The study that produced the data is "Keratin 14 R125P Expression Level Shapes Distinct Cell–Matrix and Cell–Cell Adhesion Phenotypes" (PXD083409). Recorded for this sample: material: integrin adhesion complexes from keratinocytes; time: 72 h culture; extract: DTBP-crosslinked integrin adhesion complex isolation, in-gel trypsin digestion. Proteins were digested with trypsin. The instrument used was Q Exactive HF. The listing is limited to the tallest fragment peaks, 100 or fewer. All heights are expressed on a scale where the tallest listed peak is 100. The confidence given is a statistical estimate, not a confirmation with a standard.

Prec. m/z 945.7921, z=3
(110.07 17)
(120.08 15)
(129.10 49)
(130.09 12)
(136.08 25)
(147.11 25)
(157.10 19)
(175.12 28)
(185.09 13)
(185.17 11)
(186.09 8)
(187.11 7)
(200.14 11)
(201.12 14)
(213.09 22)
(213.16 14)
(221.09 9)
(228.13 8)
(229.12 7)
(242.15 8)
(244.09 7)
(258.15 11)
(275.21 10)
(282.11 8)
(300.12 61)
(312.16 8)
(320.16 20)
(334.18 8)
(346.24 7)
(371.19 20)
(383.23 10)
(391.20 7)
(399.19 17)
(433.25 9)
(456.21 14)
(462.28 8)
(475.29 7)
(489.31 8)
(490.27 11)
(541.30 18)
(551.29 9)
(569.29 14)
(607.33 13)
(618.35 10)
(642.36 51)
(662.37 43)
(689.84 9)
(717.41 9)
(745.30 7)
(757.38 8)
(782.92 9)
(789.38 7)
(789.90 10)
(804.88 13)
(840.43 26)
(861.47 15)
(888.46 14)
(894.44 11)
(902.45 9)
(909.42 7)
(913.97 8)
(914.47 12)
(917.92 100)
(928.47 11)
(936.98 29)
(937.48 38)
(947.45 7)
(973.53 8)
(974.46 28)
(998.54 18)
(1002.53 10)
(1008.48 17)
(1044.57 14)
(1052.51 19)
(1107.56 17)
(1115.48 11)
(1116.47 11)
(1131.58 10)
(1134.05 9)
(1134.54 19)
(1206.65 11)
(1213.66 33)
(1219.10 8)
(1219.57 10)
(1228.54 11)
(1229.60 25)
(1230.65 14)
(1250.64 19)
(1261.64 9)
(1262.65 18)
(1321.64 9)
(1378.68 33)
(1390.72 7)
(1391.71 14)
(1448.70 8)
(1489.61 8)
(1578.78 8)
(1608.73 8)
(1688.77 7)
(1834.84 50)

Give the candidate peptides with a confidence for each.
SPDVGLYGVIPEC(cam)GETYHSDLAEAKK
Assignment confidence: confident

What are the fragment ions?
immonium H at 110.07 | y1-H2O at 129.10 | y1-NH3 at 130.09 | immonium Y at 136.08 | y1 at 147.11 | a2 at 157.10 | b2 at 185.09 | y2 at 275.21 | b3-H2O at 282.11 | b3 at 300.12 | internal-PDV at 312.16 | internal-YGV at 320.16 | internal-GLY at 334.18 | y3 at 346.24 | a4 at 371.19 | internal-GLYG at 391.20 | b4 at 399.19 | internal-VGLY at 433.25 | b5 at 456.21 | y4 at 475.29 | a6 at 541.30 | b6-H2O at 551.29 | b6 at 569.29 | b8 at 789.38 | y14^2+ at 804.88 | y8 at 861.47 | b9 at 888.46 | y16-NH3^2+ at 909.42 | y16^2+ at 917.92 | y17^2+ at 974.46 | y9 at 998.54 | y19^2+ at 1052.51 | y20^2+ at 1134.05 | y20^2+ M+1 at 1134.54 | y22^2+ at 1219.10 | y11 at 1262.65 | y12 at 1391.71 | y13 at 1448.70 | y14 at 1608.73 | y16 at 1834.84

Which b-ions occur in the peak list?
b2, b3, b4, b5, b6, b8 and b9.

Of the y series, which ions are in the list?
y1, y2, y3, y4, y8, y9, y11, y12, y13, y14, y16, y17, y19, y20 and y22.